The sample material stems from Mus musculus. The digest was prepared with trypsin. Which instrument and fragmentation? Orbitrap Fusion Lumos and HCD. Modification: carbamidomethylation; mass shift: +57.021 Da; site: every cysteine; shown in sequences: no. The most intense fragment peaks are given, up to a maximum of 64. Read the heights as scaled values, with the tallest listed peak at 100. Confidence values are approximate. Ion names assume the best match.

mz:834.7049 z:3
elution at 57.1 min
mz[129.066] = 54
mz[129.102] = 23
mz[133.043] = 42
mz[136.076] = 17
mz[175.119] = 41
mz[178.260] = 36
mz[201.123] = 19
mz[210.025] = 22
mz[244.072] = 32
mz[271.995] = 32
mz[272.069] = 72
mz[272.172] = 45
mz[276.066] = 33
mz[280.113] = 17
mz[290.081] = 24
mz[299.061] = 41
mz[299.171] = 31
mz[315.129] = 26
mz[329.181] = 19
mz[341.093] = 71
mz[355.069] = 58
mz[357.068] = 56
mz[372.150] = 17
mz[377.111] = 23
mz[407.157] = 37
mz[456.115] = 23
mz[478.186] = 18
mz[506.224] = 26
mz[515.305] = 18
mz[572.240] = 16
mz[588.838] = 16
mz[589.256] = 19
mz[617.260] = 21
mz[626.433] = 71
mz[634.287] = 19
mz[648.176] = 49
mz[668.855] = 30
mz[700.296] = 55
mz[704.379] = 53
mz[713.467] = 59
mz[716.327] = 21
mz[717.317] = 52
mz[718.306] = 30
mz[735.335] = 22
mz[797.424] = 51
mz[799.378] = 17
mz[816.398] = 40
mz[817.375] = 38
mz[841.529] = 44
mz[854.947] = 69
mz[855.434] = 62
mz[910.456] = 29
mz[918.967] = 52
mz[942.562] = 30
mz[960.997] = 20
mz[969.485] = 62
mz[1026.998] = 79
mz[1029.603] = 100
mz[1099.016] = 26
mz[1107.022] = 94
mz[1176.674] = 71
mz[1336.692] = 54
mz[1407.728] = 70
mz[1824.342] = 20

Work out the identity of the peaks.
175.119 y1; 626.433 y5; 713.467 y6; 841.529 y7; 942.562 y8; 1029.603 y9; 515.305 y9++; 1176.674 y10; 588.838 y10++; 1336.692 y11; 668.855 y11++; 1407.728 y12; 704.379 y12++; 797.424 y14++; 854.947 y15++; 918.967 y16++; 969.485 y17++; 1026.998 y18++; 1107.022 y19++; 290.081 b2; 910.456 y16-NH3++; 272.069 b2-H2O; 648.176 b5-H2O; 276.066 internal CD; 377.111 internal CDT; 133.043 immonium C(cam)

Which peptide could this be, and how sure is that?
ECCDTQDSVACFSTQSPLLKR
Probability correct: 0.99
Alternatives: none

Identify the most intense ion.
You are looking at y9 at m/z 1029.603, which corresponds to the last 9 residues (STQSPLLKR), charge 1+.

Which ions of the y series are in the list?
y1, y5, y6, y7, y8, y9, y10, y11, y12, y14, y15, y16, y17, y18 and y19.

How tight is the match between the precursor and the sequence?
Calculated m/z: 834.7068; error: -2.2 ppm.

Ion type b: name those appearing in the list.
b2.